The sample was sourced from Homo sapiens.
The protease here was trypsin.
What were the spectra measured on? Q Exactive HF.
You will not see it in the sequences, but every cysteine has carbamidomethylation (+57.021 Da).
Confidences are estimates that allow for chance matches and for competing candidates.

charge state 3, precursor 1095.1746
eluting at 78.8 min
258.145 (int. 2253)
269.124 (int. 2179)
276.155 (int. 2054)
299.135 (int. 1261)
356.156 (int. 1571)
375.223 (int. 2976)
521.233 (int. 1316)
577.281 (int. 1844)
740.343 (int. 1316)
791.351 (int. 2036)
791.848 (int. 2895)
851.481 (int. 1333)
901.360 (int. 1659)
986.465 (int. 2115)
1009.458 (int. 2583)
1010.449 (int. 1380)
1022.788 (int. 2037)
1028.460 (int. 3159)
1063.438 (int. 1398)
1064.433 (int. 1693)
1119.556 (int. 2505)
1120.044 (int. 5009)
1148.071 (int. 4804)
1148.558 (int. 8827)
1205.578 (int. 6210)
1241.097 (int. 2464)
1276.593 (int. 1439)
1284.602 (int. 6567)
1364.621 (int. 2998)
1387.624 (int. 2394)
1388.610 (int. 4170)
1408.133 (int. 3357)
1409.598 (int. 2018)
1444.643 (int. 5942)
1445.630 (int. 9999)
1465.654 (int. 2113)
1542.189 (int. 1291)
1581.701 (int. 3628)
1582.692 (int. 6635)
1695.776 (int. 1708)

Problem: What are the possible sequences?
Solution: SLGPNSCSANGPGLYLIHGPN[Deamidated]LYCYSDVEK, probability 90%

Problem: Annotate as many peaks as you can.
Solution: b3 258.145; internal-GPN 269.124; y2 276.155; internal-PNS 299.135; internal-GPNS 356.156; y3 375.223; y5 577.281; y6 740.343; y13²⁺ 791.848; y16²⁺ 986.465; y27³⁺ 1009.458; y8 1063.438; y8 13C 1064.433; y19²⁺ 1120.044; y20²⁺ 1148.558; y21²⁺ 1205.578; y22²⁺ 1241.097; y23²⁺ 1284.602; y24²⁺ 1364.621; y11 1388.610; y25²⁺ 1408.133; y12 1445.630; y28²⁺ 1542.189; y13 1582.692; y14 1695.776